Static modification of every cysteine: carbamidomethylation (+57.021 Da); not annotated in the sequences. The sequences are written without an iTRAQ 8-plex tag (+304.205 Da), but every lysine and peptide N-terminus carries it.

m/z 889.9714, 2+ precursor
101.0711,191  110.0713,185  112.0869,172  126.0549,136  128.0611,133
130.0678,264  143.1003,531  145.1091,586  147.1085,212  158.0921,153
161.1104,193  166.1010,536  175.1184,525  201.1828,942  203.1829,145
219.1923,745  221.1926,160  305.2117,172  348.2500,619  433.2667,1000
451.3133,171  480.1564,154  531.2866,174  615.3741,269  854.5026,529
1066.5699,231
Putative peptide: QLS[+79.9663]PDLPIPSTAR
Estimated confidence: 0.90
Competing matches: none close
Chemical formula: C68[13C]7H128N20[15N]O26P
Matched intensity: 37%
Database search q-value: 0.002
Protein: Protein numb (numb, P16554)
Stretches of unproven order: L2-S3, P4-D5, L6-I8, P9-A12
Assignments:
175.12,y1
531.29,y5
854.50,y8
1066.57,y10
433.27,b1
158.09,y1-NH3
615.37,b3-H3PO4
101.07,imm. Q
112.09,imm. R-NH3
305.21,tag ion

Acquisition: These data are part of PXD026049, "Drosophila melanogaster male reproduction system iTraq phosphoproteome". Taxon: Drosophila melanogaster. Sample details: material: male reproductive system (testis, accessory gland, ejaculatory duct, ejaculatory bulb); extract: TiO2 phosphopeptide enrichment; mixed conditions: Wolbachia wMel-infected and uninfected males, 3 replicates each. The protease here was trypsin. Instrument and fragmentation method: Q Exactive HF, HCD.